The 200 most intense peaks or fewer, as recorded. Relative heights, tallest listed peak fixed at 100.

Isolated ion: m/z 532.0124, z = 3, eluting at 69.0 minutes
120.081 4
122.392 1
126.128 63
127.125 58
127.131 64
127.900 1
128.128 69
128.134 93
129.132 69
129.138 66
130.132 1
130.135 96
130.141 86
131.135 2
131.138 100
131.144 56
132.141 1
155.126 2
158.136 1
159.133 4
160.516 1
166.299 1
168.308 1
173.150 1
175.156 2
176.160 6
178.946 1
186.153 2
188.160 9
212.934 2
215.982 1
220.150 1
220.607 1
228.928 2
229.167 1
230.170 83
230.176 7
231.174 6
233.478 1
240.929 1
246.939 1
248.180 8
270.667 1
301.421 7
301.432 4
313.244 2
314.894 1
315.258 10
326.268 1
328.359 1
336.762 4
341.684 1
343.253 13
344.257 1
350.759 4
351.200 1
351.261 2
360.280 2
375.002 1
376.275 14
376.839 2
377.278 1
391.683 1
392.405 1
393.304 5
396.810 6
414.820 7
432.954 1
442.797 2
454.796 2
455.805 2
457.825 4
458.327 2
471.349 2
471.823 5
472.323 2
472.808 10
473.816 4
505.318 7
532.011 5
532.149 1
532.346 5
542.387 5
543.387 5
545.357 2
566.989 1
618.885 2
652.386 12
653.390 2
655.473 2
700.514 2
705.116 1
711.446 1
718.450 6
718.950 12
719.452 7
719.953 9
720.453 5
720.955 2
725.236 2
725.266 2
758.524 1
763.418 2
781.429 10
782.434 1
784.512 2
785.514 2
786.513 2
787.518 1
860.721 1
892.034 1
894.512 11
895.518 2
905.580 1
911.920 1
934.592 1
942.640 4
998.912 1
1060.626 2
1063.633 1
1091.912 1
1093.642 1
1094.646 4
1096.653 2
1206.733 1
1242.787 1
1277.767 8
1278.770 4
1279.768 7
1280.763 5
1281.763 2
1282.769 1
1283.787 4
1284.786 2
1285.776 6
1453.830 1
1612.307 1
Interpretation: (tmt)-IK(tmt)LEFEK(tmt)
Confidence: 99%
Also possible: none
Calculated monoisotopic mass: 1593.0110 Da
Precursor error: +2.7 ppm
Species: Mus musculus
Observed mass: 1593.015 Da
Annotation:
120.081 → imm F
126.128 → reporter ion
127.125 → reporter ion
127.131 → reporter ion
128.128 → reporter ion
128.134 → reporter ion
129.132 → reporter ion
129.138 → reporter ion
130.132 → reporter ion
130.135 → reporter ion
130.141 → reporter ion
131.135 → reporter ion
131.138 → reporter ion
131.144 → reporter ion
132.141 → reporter ion iso1
230.170 → intact tag
231.174 → intact tag iso1
315.258 → a1
343.253 → b1
344.257 → b1 iso1
350.759 → b2(2+)
351.261 → b2(2+) iso1
376.275 → y1
377.278 → y1 iso1
471.823 → b4(2+)
472.323 → b4(2+) iso1
505.318 → y2
532.011 → parent(3+)
532.346 → parent(3+) iso1
545.357 → b5(2+)
652.386 → y3
653.390 → y3 iso1
700.514 → b2
763.418 → y4-18
781.429 → y4
782.434 → y4 iso1
894.512 → y5
895.518 → y5 iso1
942.640 → b4

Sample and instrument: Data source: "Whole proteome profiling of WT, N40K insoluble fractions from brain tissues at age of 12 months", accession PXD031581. The origin of the sample is Mus musculus. Recorded for this sample: run type: fraction series; material: hippocampus; time: 12 months of age; extract: RIPA-insoluble fraction (8 M urea, 2% SDS); tmt mix: wild type and N40K transgenic; fraction: 28. The proteins had been digested by trypsin. Instrument and fragmentation method: Q Exactive HF, HCD.